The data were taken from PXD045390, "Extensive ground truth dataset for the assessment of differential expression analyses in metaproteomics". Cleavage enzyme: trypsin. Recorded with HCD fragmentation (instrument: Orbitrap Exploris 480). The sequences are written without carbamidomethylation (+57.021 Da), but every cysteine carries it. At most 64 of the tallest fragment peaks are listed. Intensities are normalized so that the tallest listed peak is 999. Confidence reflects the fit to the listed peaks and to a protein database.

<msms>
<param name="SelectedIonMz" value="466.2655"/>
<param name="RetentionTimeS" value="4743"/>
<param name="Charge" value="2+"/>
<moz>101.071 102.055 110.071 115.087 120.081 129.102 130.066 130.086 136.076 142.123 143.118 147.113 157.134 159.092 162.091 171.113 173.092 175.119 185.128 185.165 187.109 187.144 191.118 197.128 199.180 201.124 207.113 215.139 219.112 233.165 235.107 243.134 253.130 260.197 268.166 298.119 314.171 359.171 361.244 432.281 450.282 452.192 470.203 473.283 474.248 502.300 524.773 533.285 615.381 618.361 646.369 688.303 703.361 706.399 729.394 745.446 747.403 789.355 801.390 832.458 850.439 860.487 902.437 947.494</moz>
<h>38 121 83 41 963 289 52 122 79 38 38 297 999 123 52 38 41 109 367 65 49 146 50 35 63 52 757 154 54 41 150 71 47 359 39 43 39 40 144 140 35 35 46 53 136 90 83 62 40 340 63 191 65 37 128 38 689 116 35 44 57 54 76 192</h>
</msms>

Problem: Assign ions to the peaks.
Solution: 147.113 y1, 260.197 y2, 361.244 y3, 432.281 y4, 618.361 y5, 747.403 y6, 860.487 y7, 185.128 b2, 314.171 b3, 129.102 y1-H2O, 130.086 y1-NH3, 729.394 y6-H2O, 157.134 a2, 173.092 internal-AT, 187.144 internal-TL-CO, 197.128 internal-TL-H2O, 215.139 internal-TL, 243.134 internal-LE, 359.171 internal-WAT, 102.055 imm(E), 159.092 imm(W)

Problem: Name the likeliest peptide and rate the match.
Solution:
1. ALEWATLK - 0.99

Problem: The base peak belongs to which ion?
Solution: Assignment for m/z 157.134: a2, i.e. the first 2 residues (AL), charge 1+, minus CO.

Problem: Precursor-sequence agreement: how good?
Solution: The deviation from the calculated m/z of 466.2660 is -1.1 ppm.